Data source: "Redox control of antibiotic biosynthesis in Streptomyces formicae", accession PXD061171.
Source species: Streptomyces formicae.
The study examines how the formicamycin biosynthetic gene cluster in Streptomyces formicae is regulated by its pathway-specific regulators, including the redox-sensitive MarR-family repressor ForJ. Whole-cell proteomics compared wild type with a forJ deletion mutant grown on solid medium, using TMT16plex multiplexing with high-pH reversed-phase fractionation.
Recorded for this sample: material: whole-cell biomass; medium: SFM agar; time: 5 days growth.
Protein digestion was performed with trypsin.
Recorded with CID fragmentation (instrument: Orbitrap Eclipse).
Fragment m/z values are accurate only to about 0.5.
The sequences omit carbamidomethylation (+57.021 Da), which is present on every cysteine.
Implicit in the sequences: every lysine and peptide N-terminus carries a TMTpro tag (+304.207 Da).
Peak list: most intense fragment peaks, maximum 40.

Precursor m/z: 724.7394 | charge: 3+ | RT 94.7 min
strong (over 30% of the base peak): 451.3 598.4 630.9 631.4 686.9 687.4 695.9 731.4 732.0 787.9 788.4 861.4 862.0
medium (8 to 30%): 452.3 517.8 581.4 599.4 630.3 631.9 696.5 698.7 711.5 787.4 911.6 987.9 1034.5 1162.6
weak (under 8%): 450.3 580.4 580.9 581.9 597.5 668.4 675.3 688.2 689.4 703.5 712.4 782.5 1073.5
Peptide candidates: {"VDVTDAEQVEALFK": "99%"}
Monoisotopic mass: 2171.1971 Da
Observed mass: 2171.196 Da
Marked peaks: 451.3 = y(1) +K, 598.4 = y(2) +F, 711.5 = y(3) +L, 782.5 = y(4) +A, 911.6 = y(5) +E, 1034.5 = b(7), 517.8 = b(7)++, 1162.6 = b(8) +Q, 581.9 = b(8)++, 631.4 = b(9)++ +V, 695.9 = b(10)++ +E, 731.4 = b(11)++ +A, 787.9 = b(12)++ +L, 861.4 = b(13)++ +F, 580.4 = y(2)-H2O, 581.4 = y(2)-NH3, 686.9 = b(10)-H2O++, 452.3 = y(1) iso1, 599.4 = y(2) iso1, 712.4 = y(3) iso1